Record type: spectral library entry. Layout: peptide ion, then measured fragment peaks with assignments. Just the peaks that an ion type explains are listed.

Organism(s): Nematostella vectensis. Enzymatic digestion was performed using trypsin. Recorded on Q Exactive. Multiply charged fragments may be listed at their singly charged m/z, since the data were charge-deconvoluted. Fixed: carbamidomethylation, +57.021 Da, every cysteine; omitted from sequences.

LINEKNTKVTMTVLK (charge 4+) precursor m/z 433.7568
129.102  947 = y1-H2O
130.086  343 = y1-NH3
147.113  531 = y1
173.128  80 = internal-VT-CO
183.113  137 = internal-VT-H2O
199.180  741 = a2
201.124  77 = internal-VT
216.098  57 = internal-NT
227.175  137 = b2
228.134  140 = internal-IN
242.186  53 = y2-H2O
260.197  463 = y2
357.179  53 = internal-INE
359.266  136 = y3
460.315  255 = y4
540.310  162 = y14³⁺
571.330  49 = b10²⁺
591.352  150 = y5
631.878  77 = y11²⁺
674.386  51 = y6-H2O
692.399  514 = y6
696.402  75 = y12²⁺
791.470  217 = y7
1488.818  117 = y13-NH3
1505.836  999 = y13
Confidence: confident

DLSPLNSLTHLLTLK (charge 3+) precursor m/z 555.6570
129.102  81 = y1-H2O
130.086  68 = y1-NH3
147.112  97 = y1
157.097  77 = internal-SP-CO
183.149  149 = internal-PL-CO
185.092  64 = internal-SP
201.123  999 = a2
202.082  11 = internal-NS
211.144  54 = internal-PL
229.118  300 = b2
242.187  12 = y2-H2O
260.197  47 = y2
280.165  56 = internal-LSP-H2O
288.155  12 = a3
298.175  15 = internal-LSP
315.166  10 = internal-LNS
316.150  49 = b3
325.186  50 = internal-PLN
361.243  73 = y3
362.738  12 = y6²⁺
412.220  31 = internal-SPLN
465.281  13 = internal-LTHL
474.328  46 = y4
513.324  17 = y9²⁺
587.415  50 = y5
666.901  17 = y12-NH3²⁺
724.471  64 = y6
825.518  127 = y7
938.600  50 = y8
1025.636  75 = y9
1121.661  43 = y10-H2O
1139.676  277 = y10
1252.763  133 = y11
1349.813  444 = y12
1418.833  40 = y13-H2O
1436.848  238 = y13
Confidence: confident